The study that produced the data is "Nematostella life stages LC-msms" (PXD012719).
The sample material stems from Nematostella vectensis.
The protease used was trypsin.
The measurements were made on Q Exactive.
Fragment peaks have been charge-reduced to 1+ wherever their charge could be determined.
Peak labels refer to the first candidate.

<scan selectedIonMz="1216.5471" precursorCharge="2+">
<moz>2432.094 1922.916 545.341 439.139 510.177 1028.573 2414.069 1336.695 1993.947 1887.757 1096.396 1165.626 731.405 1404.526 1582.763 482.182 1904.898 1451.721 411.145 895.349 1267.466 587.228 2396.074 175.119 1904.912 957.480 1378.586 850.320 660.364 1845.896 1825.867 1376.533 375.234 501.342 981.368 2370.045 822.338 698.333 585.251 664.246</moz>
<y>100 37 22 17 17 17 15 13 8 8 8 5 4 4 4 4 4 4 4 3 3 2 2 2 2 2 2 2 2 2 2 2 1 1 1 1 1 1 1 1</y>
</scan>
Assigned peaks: 175.119 (y1); 375.234 (y3); 545.341 (y5); 660.364 (y6); 731.405 (y7); 1028.573 (y10); 1165.626 (y11); 1336.695 (y13); 1451.721 (y14); 1582.763 (y15); 1825.867 (y17); 1922.916 (y18); 1993.947 (y19); 439.139 (b4); 510.177 (b5); 664.246 (b7); 850.320 (b8); 981.368 (b9); 1096.396 (b10); 1267.466 (b12); 1404.526 (b13); 1887.757 (b18); 1904.912 (y18-H2O); 411.145 (a4); 482.182 (a5); 822.338 (a8); 1376.533 (a13); 2432.094 (parent); 587.228 (int. PGWMD)
Sequence: C[Pyro-carbamidomethyl]GTHAPGWMDGNHPTVADGIVTR
Estimated confidence: likely, 70%
Precursor neutral mass: 2431.080 Da